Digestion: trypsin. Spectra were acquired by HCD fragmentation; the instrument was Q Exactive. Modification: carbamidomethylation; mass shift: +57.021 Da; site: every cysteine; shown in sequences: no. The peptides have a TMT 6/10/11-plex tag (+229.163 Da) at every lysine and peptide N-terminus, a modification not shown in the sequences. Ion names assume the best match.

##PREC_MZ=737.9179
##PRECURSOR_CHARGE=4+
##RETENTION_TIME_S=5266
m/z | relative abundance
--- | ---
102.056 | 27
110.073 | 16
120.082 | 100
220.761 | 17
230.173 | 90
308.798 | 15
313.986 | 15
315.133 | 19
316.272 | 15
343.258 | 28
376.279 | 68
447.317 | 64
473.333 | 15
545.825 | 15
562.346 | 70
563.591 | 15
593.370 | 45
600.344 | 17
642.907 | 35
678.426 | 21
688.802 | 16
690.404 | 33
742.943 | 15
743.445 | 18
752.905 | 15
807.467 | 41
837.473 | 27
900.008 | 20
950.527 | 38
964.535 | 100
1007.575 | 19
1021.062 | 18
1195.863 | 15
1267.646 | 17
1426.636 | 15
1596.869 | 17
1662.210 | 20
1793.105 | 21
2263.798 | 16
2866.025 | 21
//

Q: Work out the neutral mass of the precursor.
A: That works out to 2947.642 Da: (m/z − 1.00728) × 4.

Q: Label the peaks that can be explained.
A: 102.056 is E immonium, 120.082 is F immonium, 230.173 is cleaved tag, 315.133 is int. EQG, 343.258 is b1, 376.279 is y1, 447.317 is y2, 562.346 is y3, 593.370 is b6 2+, 642.907 is b7 2+, 678.426 is b8 2+, 690.404 is y4, 742.943 is b9 2+, 743.445 is b9 2+ 13C, 807.467 is b10 2+, 837.473 is y5, 900.008 is b12 2+, 964.535 is b13 2+

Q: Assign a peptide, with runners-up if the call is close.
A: LEENIKVAEEQGELAFQDAK, probability 99%

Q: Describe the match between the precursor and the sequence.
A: A theoretical m/z of 737.9101 puts the error at +10.6 ppm.

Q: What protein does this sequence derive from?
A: Keratin, type II cytoskeletal 80 (Krt80, Q0VBK2, Mus musculus), residues 323 to 342.

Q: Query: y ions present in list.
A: y1, y2, y3, y4 and y5.

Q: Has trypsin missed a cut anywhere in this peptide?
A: It contains 1, located after K6.